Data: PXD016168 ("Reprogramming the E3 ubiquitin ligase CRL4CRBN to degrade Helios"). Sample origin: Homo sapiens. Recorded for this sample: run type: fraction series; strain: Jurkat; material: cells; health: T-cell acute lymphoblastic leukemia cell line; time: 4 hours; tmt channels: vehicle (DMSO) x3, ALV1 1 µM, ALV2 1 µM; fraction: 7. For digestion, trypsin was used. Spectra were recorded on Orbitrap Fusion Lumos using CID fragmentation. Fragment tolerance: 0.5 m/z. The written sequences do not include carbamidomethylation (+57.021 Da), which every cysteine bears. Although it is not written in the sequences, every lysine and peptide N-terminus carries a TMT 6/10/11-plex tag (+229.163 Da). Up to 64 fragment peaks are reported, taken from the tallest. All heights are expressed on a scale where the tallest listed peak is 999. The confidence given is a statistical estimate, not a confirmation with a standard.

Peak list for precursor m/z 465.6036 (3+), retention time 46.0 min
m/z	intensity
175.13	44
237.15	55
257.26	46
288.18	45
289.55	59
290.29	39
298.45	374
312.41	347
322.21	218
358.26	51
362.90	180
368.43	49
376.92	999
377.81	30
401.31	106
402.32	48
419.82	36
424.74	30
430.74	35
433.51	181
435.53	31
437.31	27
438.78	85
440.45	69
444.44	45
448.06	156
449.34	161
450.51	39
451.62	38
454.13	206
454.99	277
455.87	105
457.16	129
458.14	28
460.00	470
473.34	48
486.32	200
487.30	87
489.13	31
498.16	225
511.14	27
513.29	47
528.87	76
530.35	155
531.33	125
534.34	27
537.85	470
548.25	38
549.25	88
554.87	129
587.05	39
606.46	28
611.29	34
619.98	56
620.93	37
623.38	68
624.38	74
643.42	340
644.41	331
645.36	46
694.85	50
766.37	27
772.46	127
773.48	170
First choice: QQHELELLR (99%)
Chemical formula: C58[13C]4H104N17[15N]O18
Precursor mass error: +0.7 ppm
Share of listed intensity explained: 46%
Organism: Homo sapiens
Order not fixed by the main ion series: none
Annotated peaks:
175.13 → y1
288.18 → y2
312.41 → b3^2
322.21 → y5^2
358.26 → b1
376.92 → b4^2
401.31 → y3
433.51 → b5^2
460.00 → prec-18^3
486.32 → b2
487.30 → b2 M+1
498.16 → b6^2
530.35 → y4
623.38 → b3
643.42 → y5
772.46 → y6